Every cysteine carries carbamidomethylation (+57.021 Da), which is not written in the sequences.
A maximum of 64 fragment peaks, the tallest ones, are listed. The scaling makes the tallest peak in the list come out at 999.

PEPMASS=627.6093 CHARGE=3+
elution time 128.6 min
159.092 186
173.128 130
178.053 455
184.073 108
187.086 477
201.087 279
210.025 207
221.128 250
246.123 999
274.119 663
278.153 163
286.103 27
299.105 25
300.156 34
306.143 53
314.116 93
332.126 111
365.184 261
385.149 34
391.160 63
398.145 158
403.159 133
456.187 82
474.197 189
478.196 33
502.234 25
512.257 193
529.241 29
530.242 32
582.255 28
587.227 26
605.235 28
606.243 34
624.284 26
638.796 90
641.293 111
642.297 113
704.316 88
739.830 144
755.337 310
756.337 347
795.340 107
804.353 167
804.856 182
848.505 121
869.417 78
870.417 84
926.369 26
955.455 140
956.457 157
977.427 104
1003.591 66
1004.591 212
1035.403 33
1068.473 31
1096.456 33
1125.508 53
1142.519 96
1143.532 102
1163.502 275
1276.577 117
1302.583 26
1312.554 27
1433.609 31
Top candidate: SWEAMLGESLNEFSMK plus a sodium ion in place of a proton (+21.982 Da), site not determined - strong, 90%
Protein match: Plasma protease C1 inhibitor isoform X1 (LOC106609962, A0ABM3F5N5)
Residues: 248-263
Measured neutral mass: 1879.806 Da
Fragment annotation: a2 at 246.123; b2 at 274.119; y6 at 755.337; EA internal at 201.087; y10 at 1163.502; y3 at 365.184; y4 at 512.257; b4 at 474.197; Imm-W at 159.092; y14++ M+1 at 804.856; y14++ at 804.353; y2 at 278.153; y8 M+1 at 956.457; y13++ at 739.830; y8 at 955.455; b3 at 403.159; y11 at 1276.577; EAM internal at 332.126; y5 at 641.293; y14-H2O++ at 795.340; EAM-H2O internal at 314.116; y11++ at 638.796; y12++ at 704.316; b4-H2O at 456.187; NEF internal at 391.160; b3-H2O at 385.149; NEFS internal at 478.196; y10++ at 582.255; b5 at 605.235; b5-H2O at 587.227; b8 at 926.369

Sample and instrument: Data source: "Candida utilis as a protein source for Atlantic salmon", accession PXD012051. Organism(s): Salmo salar. Sample details: material: blood plasma. The peptides come from proteins digested with trypsin. Source instrument: Q Exactive.